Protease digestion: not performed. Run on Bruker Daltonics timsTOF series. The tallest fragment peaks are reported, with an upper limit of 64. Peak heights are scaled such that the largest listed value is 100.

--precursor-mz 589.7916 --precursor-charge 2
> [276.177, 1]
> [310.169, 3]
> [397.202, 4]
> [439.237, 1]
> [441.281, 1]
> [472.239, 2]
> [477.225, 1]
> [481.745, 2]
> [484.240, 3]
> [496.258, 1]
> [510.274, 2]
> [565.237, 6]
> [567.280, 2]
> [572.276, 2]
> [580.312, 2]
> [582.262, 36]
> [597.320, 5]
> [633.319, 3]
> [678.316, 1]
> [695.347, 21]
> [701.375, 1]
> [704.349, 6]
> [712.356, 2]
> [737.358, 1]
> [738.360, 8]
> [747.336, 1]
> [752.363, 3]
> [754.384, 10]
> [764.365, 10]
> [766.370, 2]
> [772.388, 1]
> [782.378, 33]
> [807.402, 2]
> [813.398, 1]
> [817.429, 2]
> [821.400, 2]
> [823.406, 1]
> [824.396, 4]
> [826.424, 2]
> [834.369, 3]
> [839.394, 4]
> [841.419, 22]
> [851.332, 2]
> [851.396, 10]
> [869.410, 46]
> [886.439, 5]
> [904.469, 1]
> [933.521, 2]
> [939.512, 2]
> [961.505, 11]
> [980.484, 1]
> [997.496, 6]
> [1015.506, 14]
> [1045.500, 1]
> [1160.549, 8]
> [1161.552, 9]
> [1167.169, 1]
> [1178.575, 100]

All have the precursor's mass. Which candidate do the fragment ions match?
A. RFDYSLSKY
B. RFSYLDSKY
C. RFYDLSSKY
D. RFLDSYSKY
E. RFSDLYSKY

The peptide is RFYDLSSKY (C). Count the b and y ions that match: 8 for A, 5 for B, 10 for C, 5 for D and 5 for E.

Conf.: confident, 99%
Peak annotations:
mz,ion
276.18,a2+
310.17,y2+
397.20,y3+
439.24,a3+
484.24,y4+
565.24,b4-NH3+
582.26,b4+
597.32,y5+
678.32,b5-NH3+
695.35,b5+
712.36,y6+
754.38,a6+
764.37,b6-H2O+
782.38,b6+
841.42,a7+
851.40,b7-H2O+
869.41,b7+
980.48,b8-NH3+
997.50,b8+
1178.58,p+